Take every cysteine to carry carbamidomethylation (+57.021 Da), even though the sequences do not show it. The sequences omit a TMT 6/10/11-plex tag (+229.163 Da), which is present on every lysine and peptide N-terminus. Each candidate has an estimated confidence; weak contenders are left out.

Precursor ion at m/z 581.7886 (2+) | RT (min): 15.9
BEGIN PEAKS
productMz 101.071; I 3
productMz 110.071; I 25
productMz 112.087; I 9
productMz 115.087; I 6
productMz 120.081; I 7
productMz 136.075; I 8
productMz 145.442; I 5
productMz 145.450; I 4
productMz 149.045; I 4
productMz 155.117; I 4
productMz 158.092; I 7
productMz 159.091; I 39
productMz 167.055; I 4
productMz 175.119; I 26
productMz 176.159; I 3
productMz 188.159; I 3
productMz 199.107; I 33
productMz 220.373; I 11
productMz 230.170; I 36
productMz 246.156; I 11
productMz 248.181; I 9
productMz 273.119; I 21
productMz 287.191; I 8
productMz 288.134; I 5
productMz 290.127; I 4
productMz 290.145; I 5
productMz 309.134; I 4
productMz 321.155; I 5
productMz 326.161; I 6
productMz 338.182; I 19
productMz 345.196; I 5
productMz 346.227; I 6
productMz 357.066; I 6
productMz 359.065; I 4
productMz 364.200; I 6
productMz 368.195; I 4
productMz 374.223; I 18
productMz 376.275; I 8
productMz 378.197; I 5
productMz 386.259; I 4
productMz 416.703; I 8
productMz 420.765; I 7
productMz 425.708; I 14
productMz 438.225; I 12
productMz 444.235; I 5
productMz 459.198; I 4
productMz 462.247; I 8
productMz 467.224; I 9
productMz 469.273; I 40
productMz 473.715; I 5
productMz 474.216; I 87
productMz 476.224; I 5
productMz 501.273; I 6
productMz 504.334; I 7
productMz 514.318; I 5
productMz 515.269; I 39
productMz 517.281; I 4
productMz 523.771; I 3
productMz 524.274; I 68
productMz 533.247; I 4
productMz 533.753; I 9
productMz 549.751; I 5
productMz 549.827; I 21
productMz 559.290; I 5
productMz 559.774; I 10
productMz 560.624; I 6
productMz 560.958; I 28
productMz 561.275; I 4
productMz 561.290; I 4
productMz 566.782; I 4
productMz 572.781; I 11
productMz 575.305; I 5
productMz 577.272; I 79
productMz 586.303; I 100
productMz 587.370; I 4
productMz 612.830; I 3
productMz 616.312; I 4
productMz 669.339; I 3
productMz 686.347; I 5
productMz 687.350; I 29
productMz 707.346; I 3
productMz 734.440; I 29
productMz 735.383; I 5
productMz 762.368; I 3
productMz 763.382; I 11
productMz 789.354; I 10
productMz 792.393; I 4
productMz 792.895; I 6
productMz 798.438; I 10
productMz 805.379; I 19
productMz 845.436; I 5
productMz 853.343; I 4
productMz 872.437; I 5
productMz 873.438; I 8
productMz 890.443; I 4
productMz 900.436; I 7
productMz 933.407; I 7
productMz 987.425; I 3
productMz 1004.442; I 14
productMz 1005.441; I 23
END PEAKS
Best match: GSPDTWRD
Certainty: secure, 99%
Calculated monoisotopic mass: 1161.5617 Da
Precursor mass error: +0.8 ppm
Share of listed intensity explained: 34%
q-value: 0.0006
Measured neutral mass: 1161.563 Da
Termini: one end was not made by the enzyme
Fragment matches: 112.087: imm(R-NH3) | 159.091: imm(W) | 230.170: whole tag | 273.119: y2-NH3 | 287.191: b1 | 290.145: y2 | 346.227: a2 | 374.223: b2 | 444.235: internal TWR | 459.198: y3-NH3 | 476.224: y3 | 515.269: b7++ | 572.781: precursor-H2O++ | 577.272: y4 | 586.303: b4 | 669.339: b5-H2O | 687.350: b5 | 789.354: y6

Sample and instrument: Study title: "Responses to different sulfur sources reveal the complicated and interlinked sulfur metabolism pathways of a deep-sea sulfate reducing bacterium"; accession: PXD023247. The sample analysed here came from Oceanidesulfovibrio marinus. Sample conditions: run type: fraction series; strain: CS1; material: cells. Digested with trypsin. Fragmentation: HCD; instrument: Q Exactive Plus.